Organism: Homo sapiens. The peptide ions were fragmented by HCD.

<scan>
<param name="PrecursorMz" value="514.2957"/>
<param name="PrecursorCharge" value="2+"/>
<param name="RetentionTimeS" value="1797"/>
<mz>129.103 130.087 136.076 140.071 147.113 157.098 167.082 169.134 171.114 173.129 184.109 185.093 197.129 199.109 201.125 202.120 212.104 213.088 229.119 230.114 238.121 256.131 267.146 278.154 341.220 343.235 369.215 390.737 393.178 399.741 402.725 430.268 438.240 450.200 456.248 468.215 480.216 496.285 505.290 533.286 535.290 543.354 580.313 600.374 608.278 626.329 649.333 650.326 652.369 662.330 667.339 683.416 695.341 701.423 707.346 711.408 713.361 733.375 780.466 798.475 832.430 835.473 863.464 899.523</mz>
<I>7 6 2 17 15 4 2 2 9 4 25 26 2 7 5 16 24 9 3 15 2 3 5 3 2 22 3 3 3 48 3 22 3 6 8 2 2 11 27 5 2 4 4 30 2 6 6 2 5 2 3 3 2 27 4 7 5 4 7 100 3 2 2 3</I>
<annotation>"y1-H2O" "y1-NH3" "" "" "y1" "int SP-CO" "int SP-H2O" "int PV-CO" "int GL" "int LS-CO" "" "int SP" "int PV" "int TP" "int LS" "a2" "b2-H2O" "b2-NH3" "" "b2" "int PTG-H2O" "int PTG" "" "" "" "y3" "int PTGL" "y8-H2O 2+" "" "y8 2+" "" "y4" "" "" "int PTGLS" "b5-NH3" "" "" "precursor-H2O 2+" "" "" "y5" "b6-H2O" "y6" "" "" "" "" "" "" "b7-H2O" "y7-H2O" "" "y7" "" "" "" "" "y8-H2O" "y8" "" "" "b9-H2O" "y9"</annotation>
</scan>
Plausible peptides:
#1 QTPTGLSPVK: 0.99
Chemical formula: C45H78N12O15
Theoretical neutral mass: 1026.5710 Da
Species: Homo sapiens
Stretches of unproven order: P8-V9